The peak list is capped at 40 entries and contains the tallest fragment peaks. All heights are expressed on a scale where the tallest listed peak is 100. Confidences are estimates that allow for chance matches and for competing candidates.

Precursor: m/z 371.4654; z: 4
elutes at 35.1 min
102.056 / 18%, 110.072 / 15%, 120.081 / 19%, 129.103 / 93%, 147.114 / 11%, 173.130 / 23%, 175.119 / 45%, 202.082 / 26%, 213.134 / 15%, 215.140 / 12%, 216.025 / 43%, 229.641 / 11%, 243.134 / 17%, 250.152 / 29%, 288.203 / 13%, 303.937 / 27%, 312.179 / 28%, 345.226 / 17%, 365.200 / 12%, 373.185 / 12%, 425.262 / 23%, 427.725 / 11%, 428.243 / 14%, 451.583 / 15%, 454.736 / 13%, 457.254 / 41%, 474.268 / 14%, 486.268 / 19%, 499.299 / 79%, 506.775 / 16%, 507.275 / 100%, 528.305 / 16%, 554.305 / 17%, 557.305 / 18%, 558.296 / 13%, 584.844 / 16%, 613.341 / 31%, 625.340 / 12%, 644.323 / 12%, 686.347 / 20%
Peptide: ISNLKDAKNPNLR
Confidence in the match: confident
Error: +0.7 ppm | Explained intensity: 30% | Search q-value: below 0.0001 | Protein: Transcription elongation factor A protein 1 (Tcea1, P10711) | Position in protein: 195-207 | Precursor neutral mass: 1481.832 Da | Order taken from the database: S2-N3, K5-K8, P10-N11
Matched peaks: [(173.130, "a2"), (175.119, "y1"), (250.152, "y4 2+"), (288.203, "y2"), (457.254, "y12 3+"), (499.299, "y4"), (528.305, "y9 2+"), (584.844, "y10 2+"), (613.341, "y5")]

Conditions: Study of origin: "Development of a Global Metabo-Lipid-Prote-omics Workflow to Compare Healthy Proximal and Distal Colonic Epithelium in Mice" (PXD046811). Organism of origin: Mus musculus. The sample: genotype: wild type; health: healthy. Protein cleavage by trypsin. MS2 spectra: HCD, acquired on Q Exactive HF-X.